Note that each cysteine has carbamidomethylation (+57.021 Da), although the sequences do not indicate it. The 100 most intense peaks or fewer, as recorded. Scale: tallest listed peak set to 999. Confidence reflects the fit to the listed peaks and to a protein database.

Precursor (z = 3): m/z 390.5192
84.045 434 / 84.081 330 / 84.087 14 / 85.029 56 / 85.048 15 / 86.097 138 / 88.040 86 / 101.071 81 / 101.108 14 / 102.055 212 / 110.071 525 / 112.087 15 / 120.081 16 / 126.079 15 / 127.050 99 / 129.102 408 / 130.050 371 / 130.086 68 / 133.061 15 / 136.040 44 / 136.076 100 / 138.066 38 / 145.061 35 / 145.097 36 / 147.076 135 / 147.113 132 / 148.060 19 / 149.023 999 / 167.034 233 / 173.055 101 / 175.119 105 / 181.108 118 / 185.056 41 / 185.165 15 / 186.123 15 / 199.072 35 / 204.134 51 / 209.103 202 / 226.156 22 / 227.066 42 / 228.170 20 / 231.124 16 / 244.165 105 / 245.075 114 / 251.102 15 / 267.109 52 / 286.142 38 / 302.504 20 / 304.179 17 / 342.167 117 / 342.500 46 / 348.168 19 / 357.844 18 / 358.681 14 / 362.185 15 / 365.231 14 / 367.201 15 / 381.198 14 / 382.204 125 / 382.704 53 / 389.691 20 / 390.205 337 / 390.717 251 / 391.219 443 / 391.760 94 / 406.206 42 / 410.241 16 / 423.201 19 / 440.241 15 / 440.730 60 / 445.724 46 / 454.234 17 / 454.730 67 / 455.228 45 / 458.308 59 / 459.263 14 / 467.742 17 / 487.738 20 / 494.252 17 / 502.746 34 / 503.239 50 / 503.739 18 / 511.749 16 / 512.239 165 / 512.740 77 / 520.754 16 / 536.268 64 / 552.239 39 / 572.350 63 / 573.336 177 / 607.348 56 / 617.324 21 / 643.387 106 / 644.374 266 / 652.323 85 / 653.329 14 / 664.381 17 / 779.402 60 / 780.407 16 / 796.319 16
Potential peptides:
1. VKHELGDEDQ (0.99)
Elemental formula: C48H76N14O20
Calculated mass: 1168.5360 Da
Precursor error: -0.2 ppm
Share of listed intensity explained: 34%
Backbone bonds with an ion: 7 of 9
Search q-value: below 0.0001
Precursor neutral mass: 1168.536 Da
Order taken from the database: V1-K2, E4-L5
Marked peaks:
mz,ion
147.076,y1
228.170,b2
365.231,b3
607.348,b5
304.179,b5 2+
664.381,b6
779.402,b7
454.730,b8 2+
512.239,b9 2+
130.050,y1-NH3
245.075,y2-NH3
381.198,b7-H2O 2+
445.724,b8-H2O 2+
503.239,b9-H2O 2+
286.142,internal LGD
84.045,immonium E-H2O
84.081,immonium K-NH3
86.097,immonium L/I
88.040,immonium D
101.071,immonium Q
101.108,immonium K
102.055,immonium E
110.071,immonium H
455.228,b8 2+ 13C
503.739,b9-H2O 2+ 13C
512.740,b9 2+ 13C
780.407,b7 13C
Likely co-fragmented peptide: HADVIAR, charge 2, m/z 391.22; its peaks: y1 175.119, b2 209.103, b4 423.201, y4 458.308, y5 573.336, y6 644.374

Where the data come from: The sample derives from Nasonia vitripennis. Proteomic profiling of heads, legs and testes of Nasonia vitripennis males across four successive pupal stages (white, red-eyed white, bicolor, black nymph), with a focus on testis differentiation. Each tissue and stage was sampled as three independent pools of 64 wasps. Proteins were digested with trypsin. Mass spectrometer: Q Exactive HF.